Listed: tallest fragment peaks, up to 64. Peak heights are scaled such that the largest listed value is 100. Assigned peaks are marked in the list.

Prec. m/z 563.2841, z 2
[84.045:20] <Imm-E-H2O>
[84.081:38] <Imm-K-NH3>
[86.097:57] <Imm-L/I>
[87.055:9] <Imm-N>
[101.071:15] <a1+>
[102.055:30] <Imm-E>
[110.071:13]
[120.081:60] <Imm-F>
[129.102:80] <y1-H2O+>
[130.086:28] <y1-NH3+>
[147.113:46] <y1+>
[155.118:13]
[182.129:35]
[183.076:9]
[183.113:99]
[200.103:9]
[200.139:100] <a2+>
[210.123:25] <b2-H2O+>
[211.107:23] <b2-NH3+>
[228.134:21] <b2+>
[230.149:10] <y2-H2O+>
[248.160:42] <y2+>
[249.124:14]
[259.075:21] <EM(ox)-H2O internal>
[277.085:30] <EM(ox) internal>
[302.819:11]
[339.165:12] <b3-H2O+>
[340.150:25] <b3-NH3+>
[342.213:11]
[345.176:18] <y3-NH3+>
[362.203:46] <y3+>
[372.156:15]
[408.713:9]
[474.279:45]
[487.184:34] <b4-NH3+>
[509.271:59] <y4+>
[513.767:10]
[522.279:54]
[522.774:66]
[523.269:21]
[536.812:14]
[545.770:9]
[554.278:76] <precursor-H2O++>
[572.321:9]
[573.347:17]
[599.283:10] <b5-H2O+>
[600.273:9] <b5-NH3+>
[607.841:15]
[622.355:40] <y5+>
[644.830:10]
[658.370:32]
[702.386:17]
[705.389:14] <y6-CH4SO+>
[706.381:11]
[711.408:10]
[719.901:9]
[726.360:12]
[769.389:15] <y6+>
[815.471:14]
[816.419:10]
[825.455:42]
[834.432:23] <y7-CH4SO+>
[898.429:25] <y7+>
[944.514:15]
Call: QVEM(ox)LFNTK (prob. 0.99)
Molecular formula: C49H80N12O16S
Intensity explained: 61%
Bonds covered: 7 of 8
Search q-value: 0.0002
Measured neutral mass: 1124.554 Da
Stretches of unproven order: Q1-V2

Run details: The sample is from Mus musculus. Recorded for this sample: strain: NRAS-mutated mouse melanoma cells; material: cultured melanoma cells; medium: HAM F-12 with 10% fetal bovine serum; extract: anti-ARAF immunoprecipitation, on-bead tryptic digest. Peptides were generated by digestion with trypsin. Recorded with HCD fragmentation (instrument: Q Exactive HF-X).